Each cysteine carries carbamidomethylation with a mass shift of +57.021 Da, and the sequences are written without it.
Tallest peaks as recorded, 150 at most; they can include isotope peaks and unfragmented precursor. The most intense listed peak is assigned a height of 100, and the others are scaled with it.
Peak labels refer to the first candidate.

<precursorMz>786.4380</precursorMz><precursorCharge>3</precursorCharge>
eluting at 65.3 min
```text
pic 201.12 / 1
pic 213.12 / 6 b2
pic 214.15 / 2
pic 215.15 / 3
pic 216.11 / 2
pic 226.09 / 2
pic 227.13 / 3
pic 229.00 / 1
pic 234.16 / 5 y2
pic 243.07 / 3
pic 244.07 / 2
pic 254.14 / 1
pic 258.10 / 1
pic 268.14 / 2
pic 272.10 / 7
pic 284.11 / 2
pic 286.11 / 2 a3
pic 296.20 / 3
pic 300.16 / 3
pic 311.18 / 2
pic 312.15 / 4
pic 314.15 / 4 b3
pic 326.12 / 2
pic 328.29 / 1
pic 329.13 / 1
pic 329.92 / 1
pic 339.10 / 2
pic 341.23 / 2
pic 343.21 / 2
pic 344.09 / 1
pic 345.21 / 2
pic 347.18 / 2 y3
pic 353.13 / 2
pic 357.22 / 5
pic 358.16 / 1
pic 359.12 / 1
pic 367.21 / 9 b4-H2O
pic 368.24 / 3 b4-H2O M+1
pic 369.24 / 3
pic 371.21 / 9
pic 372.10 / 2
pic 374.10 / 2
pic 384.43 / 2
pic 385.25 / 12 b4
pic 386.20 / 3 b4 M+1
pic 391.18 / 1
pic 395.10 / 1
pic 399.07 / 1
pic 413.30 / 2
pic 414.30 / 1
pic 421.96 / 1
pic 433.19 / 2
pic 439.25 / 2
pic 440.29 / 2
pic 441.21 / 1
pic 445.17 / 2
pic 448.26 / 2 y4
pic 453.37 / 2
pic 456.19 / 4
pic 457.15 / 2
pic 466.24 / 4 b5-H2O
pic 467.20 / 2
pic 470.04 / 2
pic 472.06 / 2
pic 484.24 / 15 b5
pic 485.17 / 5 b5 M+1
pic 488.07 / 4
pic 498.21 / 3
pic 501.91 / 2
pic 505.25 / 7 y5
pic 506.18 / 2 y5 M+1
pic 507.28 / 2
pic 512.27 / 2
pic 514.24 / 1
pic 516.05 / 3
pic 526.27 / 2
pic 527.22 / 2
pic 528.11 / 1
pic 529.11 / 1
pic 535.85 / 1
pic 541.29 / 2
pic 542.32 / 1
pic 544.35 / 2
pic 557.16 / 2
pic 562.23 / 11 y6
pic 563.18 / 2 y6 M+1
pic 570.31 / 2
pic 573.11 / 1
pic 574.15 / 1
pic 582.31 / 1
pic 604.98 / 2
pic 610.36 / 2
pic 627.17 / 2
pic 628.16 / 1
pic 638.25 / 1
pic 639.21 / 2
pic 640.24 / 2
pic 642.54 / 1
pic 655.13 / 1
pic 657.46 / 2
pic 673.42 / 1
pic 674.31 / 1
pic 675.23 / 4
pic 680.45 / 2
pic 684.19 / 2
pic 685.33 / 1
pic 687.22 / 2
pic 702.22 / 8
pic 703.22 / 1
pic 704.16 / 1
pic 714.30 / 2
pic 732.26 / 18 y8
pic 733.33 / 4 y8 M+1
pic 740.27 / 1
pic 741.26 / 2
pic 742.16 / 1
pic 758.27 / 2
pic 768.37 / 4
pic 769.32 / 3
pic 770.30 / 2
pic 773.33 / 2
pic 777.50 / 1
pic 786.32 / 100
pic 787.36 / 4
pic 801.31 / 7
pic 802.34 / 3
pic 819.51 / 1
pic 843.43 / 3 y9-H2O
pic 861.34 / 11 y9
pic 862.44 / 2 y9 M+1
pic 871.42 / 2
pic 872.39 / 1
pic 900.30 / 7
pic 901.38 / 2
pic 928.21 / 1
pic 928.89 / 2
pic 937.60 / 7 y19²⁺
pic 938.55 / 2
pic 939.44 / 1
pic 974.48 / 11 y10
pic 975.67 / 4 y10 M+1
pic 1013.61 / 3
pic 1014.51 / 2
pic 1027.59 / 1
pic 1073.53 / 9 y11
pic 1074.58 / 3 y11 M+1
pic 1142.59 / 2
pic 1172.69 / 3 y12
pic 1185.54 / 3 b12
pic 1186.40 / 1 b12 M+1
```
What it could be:
  VITAVPVDGFGEVVIEGIGGTISK (prob. 99%)
Mods: none
Molecular formula: C107H177N25O34
Calculated mass: 2356.2890 Da
Error: +1.4 ppm
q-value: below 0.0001
Protein match: Membrane protein NfeD2 (nfeD2, O32077)
Residues: 117-140
Neutral mass: 2356.292 Da

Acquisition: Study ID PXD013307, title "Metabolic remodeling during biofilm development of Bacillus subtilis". The sample was sourced from Bacillus subtilis subsp. subtilis NCIB 3610 = ATCC 6051 = DSM 10. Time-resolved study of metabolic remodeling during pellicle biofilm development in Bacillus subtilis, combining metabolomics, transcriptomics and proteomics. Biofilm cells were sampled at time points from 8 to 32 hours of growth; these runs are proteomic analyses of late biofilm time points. The sample: strain: NCIB 3610; material: pellicle biofilm cells; time: 28 h. Proteins were proteolysed with trypsin. Method used for fragmentation: HCD. Expect fragment mass errors of up to 0.5 m/z.